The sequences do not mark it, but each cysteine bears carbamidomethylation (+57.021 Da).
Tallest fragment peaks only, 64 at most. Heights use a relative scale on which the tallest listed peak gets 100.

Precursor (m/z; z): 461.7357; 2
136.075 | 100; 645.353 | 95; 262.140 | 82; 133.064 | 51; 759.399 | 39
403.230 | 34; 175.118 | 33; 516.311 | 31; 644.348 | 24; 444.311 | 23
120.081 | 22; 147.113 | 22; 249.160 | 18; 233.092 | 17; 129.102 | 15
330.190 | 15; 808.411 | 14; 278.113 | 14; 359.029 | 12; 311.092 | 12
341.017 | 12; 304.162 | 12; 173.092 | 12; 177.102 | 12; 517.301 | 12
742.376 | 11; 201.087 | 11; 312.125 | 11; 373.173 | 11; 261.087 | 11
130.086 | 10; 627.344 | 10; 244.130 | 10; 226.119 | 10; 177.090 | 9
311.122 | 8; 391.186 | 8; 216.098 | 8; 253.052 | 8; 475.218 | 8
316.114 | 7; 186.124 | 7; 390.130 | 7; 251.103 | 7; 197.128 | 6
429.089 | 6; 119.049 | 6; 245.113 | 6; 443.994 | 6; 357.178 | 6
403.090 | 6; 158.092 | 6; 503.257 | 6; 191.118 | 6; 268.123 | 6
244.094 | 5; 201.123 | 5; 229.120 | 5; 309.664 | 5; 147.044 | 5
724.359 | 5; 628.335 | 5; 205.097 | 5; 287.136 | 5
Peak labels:
ion	m/z
y1	175.118
y2	304.162
y3	403.230
y4	516.311
y5	645.353
y6	759.399
b2	278.113
y1-NH3	158.092
y2-NH3	287.136
y5-H2O	627.344
y5-NH3	628.335
y6-NH3	742.376
b2-NH3	261.087
b3-NH3	390.130
internal VE-CO	201.123
internal NE-CO	216.098
internal VE	229.120
internal NE	244.094
internal NEL	357.178
Y immonium	136.075
Peptide: YNELVER (0.99)
PTMs: none
Chemical formula: C40H63N11O14
Calculated monoisotopic mass: 921.4556 Da
Share of listed intensity explained: 43%
Backbone bonds with an ion: 6 of 6
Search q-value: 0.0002
Taxon: Mycobacterium tuberculosis

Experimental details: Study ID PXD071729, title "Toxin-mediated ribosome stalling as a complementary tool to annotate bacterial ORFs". Species of origin: Mycobacterium tuberculosis H37Rv. enzyme=trypsin. MS/MS acquired on Orbitrap Eclipse.